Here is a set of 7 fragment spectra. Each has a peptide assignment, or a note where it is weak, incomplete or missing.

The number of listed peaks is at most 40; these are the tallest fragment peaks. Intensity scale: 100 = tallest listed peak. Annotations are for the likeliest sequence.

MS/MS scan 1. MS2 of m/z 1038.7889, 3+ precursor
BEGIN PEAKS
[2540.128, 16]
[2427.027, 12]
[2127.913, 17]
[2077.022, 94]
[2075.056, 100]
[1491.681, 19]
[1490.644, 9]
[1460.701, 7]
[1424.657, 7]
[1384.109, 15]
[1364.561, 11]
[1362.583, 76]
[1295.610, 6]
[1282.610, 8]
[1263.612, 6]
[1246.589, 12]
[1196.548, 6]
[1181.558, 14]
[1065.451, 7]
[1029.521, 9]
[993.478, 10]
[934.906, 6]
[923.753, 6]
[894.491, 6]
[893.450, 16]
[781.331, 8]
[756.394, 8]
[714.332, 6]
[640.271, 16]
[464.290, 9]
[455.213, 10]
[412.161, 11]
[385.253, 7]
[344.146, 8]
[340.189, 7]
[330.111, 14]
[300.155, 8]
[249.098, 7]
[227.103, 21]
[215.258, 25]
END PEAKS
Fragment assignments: 464.290 [y4] | 756.394 [y6 +YE] | 893.450 [y7 +H] | 1295.610 [y11] | 1424.657 [y12 +E] | 1384.109 [y24 2+] | 330.111 [b3-H2O]
Call: MSEPEIDALM(+15.99)QGQEDEN(+0.98)GMVHYEAFVK
Certainty: 50%
Competing matches: MSEPEIDALMQGQEDENGM(+15.99)VHYEAFVK with an M+1 precursor [5%]
Precursor neutral mass: 3113.345 Da

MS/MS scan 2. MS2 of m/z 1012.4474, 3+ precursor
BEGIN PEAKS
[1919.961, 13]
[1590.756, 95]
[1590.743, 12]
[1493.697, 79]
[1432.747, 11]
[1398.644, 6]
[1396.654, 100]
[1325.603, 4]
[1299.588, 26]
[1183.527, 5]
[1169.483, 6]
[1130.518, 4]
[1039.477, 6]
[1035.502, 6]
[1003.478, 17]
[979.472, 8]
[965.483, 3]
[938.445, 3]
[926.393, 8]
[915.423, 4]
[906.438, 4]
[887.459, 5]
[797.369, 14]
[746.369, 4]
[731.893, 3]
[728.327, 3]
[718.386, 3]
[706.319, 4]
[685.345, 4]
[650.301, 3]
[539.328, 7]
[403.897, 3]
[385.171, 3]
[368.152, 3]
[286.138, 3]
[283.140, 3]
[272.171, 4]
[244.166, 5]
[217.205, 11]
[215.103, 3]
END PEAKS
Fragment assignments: 926.393 [y8] | 1039.477 [y9 +I] | 1299.588 [y11 +PY] | 650.301 [y11 2+] | 1396.654 [y12 +P] | 1493.697 [y13 +P] | 1590.756 [y14 +P] | 706.319 [b6]
Call: WTGDFVC(+57.02)TSDIC(+57.02)PPPPYIENGSYNSR with an M+3 precursor
Certainty: 90%
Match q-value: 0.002
Precursor neutral mass: 3034.320 Da (M+3 peak)

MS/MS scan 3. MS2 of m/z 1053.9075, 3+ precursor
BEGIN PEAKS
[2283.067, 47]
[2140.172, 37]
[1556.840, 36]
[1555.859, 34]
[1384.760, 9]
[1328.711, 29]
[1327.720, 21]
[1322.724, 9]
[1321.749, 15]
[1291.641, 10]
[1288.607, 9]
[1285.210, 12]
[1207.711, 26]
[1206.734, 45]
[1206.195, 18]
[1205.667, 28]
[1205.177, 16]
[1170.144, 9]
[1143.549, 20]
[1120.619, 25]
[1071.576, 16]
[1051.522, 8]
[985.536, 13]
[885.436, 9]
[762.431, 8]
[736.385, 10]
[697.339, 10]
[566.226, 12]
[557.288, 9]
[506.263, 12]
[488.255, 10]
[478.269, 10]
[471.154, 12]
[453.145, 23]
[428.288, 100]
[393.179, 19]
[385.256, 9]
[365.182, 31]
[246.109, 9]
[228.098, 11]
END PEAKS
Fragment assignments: 428.288 [y4] | 1206.734 [y12] | 1321.749 [y13 +N(+0.98)] | 1555.859 [y15 +PH] | 985.536 [y19 2+] | 2140.172 [y21 +GL] | 1205.177 [y24 2+ +AVV] | 1327.720 [y27 2+ +SSA] | 246.109 [b3 +STG] | 393.179 [b4 +F] | 506.263 [b5 +L] | 228.098 [b3-H2O] | 488.255 [b5-H2O] | 365.182 [a4] | 478.269 [a5]
Call: STGFLSSAAVVGLLTEAPHN(+0.98)GPNLVNALPLAK
Certainty: 40%
Competing matches: STGFLSSAAVVGLLTEAPHNGPN(+0.98)LVNALPLAK [20%]; STGFLSSAAVVGLLTEAPHNGPNLVN(+0.98)ALPLAK [20%]
Same sequence; the site is what is uncertain.
Precursor neutral mass: 3158.701 Da

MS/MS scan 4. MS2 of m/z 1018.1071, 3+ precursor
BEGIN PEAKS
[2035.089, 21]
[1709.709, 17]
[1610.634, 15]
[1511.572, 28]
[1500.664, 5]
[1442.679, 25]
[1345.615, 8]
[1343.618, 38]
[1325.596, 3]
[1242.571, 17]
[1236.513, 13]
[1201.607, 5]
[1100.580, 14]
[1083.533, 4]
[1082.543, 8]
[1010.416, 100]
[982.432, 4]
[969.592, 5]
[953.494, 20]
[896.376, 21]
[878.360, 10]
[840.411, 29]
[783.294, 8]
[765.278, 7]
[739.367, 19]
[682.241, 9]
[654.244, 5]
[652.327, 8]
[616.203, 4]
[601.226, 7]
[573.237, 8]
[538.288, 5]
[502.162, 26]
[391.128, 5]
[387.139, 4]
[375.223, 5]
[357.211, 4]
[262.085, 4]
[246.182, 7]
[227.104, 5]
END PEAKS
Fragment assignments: 246.182 [y2 +VK] | 375.223 [y3 +E] | 538.288 [y4 +Y] | 652.327 [y5 +N] | 739.367 [y6 +S] | 840.411 [y7 +T] | 953.494 [y8 +L] | 1082.543 [y9 +E] | 1242.571 [y10 +C(+57.02)] | 1343.618 [y11 +T] | 1442.679 [y12 +V] | 682.241 [b6] | 783.294 [b7 +T] | 896.376 [b8 +L] | 1010.416 [b9 +N] | 1236.513 [b11 +PE] | 1511.572 [b13 +C(+57.02)D] | 1610.634 [b14 +V] | 1709.709 [b15 +V] | 357.211 [y3-H2O] | 1325.596 [y11-H2O] | 765.278 [b7-H2O] | 878.360 [b8-H2O] | 654.244 [a6] | 227.104 [int PE] | 262.085 [int TC(+57.02)] | 391.128 [int TC(+57.02)E] | 502.162 [int PEC(+57.02)D] | 601.226 [int PEC(+57.02)DV]
Call: C(+39.99)ASHGWTLNPEC(+57.02)DVVTC(+57.02)ELTSNYEVK
Certainty: 55%
Precursor neutral mass: 3051.299 Da

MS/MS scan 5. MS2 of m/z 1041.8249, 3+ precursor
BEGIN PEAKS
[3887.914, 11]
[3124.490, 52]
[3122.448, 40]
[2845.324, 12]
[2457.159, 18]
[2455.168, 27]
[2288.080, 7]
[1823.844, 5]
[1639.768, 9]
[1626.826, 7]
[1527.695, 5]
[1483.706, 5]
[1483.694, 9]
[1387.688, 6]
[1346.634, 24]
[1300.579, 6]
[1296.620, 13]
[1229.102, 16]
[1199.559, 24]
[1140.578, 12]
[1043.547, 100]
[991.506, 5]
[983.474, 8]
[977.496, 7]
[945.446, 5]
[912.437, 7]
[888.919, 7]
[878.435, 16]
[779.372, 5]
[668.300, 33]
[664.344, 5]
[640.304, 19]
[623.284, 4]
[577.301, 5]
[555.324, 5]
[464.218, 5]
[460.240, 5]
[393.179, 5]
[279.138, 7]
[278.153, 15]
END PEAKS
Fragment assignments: 278.153 [y2 +MK] | 393.179 [y3 +D] | 464.218 [y4 +A] | 577.301 [y5 +L] | 983.474 [y9] | 1199.559 [y11 +SE] | 1346.634 [y12 +F] | 1483.694 [y13 +H] | 2455.168 [y21] | 1296.620 [y22 2+ +H] | 668.300 [b7] | 878.435 [b9 +PL] | 977.496 [b10 +V] | 1140.578 [b11 +Y] | 1300.579 [b12 +C(+57.02)] | 1639.768 [b15 +PEL] | 888.919 [b16 2+ +H] | 2845.324 [b26] | 2457.159 [b22-H2O] | 640.304 [a7] | 3122.448 [precursor]
Call: SSGDLAHPLVYC(+57.02)PELHFSEFTSALADMK with an M+1 precursor
Certainty: 99%
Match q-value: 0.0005
Precursor neutral mass: 3122.453 Da (M+1 peak)

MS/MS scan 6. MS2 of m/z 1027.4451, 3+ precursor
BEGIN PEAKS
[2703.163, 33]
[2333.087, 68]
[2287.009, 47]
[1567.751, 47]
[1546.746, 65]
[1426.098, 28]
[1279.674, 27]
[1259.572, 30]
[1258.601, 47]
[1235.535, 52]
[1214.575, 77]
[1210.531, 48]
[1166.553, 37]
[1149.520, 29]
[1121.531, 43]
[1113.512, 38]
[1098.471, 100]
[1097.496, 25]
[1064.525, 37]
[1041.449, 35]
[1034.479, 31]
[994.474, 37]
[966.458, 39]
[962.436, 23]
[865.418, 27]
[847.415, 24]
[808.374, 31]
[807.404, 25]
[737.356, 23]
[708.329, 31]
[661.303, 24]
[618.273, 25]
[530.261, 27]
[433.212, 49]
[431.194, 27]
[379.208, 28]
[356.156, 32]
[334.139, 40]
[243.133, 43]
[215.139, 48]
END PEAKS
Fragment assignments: 433.212 [y4] | 1041.449 [y9] | 1098.471 [y10 +G] | 1235.535 [y11 +H] | 618.273 [y11 2+] | 962.436 [y18 2+] | 2287.009 [y21 +FES] | 2703.163 [y25] | 661.303 [b6] | 334.139 [int FGE] | 431.194 [int PFGE] | 530.261 [int PFGEV]
Call: MPFGEVMFESTGTSGWVHGVC(+57.02)FSDSGNR with an M+2 precursor
Certainty: 90%
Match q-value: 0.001
Precursor neutral mass: 3079.313 Da (M+2 peak)

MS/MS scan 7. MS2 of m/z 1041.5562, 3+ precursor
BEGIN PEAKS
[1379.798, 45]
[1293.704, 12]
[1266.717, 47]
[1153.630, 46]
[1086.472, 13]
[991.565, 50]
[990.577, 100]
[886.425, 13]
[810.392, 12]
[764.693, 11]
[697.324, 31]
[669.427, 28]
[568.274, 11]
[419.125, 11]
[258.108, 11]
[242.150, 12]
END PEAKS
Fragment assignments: 669.427 [y6] | 990.577 [y9 +PSH] | 1153.630 [y10 +Y] | 1266.717 [y11 +L] | 1379.798 [y12 +L] | 568.274 [b5-H2O] | 810.392 [b7-H2O] | 242.150 [int LQ] | 258.108 [int QE]
Call: ESLQQELEELLGTDGVLLYPSHPLIAQK with an M+2 precursor
Certainty: 60%
Precursor neutral mass: 3121.647 Da (M+2 peak)

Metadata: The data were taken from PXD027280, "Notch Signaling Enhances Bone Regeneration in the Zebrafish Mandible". Taxon: Danio rerio. The protease used was trypsin. The spectra were recorded on Q Exactive HF. The software merged each recognised isotope cluster into one peak at charge 1.